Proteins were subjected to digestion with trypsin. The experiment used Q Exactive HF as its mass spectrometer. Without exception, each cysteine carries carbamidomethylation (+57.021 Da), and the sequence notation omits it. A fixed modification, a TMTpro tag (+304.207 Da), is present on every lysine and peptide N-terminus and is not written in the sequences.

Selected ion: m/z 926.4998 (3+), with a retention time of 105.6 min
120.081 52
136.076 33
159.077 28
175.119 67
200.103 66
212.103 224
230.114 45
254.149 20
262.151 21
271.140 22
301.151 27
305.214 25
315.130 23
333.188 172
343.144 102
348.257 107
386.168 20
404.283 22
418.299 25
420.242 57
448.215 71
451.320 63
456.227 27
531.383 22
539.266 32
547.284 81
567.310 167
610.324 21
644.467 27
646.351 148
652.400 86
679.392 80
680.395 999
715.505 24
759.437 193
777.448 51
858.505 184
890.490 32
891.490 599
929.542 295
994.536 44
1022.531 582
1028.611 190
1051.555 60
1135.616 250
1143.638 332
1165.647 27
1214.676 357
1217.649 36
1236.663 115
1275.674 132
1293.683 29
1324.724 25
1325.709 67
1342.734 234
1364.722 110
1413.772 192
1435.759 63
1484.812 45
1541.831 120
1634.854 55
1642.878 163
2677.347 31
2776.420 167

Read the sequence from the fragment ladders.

Precursor m/z = 926.4998, charge = 3+, neutral mass = 2776.478 Da.

y series, reading in from the C-terminus, initial value water plus a proton (19.018):
y1 175.119: +156.101 = R
y2 262.151: +87.032 = S
y3 333.188: +71.037 = A
y4 448.215: +115.027 = D
y5 547.284: +99.069 = V
y6 646.351: +99.067 = V
y7 759.437: +113.086 = L/I
y8 858.505: +99.068 = V
y9 929.542: +71.037 = A
y10 1028.611: +99.069 = V
y11 1143.638: +115.027 = D
y12 1214.676: +71.038 = A
y13 1342.734: +128.058 = Q
y14 1413.772: +71.038 = A
y15 1484.812: +71.040 = A
y16 1541.831: +57.019 = G
y17 1642.878: +101.047 = T
Taking the last y ion from MH+ leaves 1134.61 = unidentified residues

The b series is read from the N-terminus and starts from a proton (1.007):
b1 420.242: +419.235 = D with the terminal +304.21
b2 567.310: +147.068 = F
b3 680.395: +113.085 = L/I
b4 777.448: +97.053 = P
b5 891.490: +114.042 = N
b6 1022.531: +131.041 = M
b7 1135.616: +113.085 = L/I
b8 1236.663: +101.047 = T
b9 1293.683: +57.020 = G
b10 1364.722: +71.039 = A
b11 1435.759: +71.037 = A
b13 1634.854: +199.095 = a gap (could be A + Q, in either order)

Match = DFIPNMITGAAQADVAVLVVDASR, mass (calc.) = 2776.475 Da. Note that the steps do not separate L from I.

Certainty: very strong
Matched peaks: 120.081 is F immonium, 159.077 is int. TG, 175.119 is y1, 200.103 is int. AQ, 212.103 is int. PN, 230.114 is int. TGA, 262.151 is y2, 271.140 is int. AAQ, 301.151 is int. TGAA, 305.214 is tag ion, 315.130 is int. QAD, 333.188 is y3, 343.144 is int. PNM, 386.168 is int. AQAD, 420.242 is b1, 448.215 is y4, 456.227 is int. IPNM, 547.284 is y5, 567.310 is b2, 646.351 is y6, 652.400 is a3, 680.395 is b3, 759.437 is y7, 777.448 is b4, 858.505 is y8, 891.490 is b5, 929.542 is y9, 994.536 is a6, 1022.531 is b6, 1028.611 is y10, 1135.616 is b7, 1143.638 is y11, 1214.676 is y12, 1236.663 is b8, 1275.674 is b9-H2O, 1293.683 is b9, 1324.724 is y13-H2O, 1325.709 is y13-NH3, 1342.734 is y13, 1364.722 is b10, 1413.772 is y14, 1435.759 is b11, 1484.812 is y15, 1541.831 is y16, 1634.854 is b13, 1642.878 is y17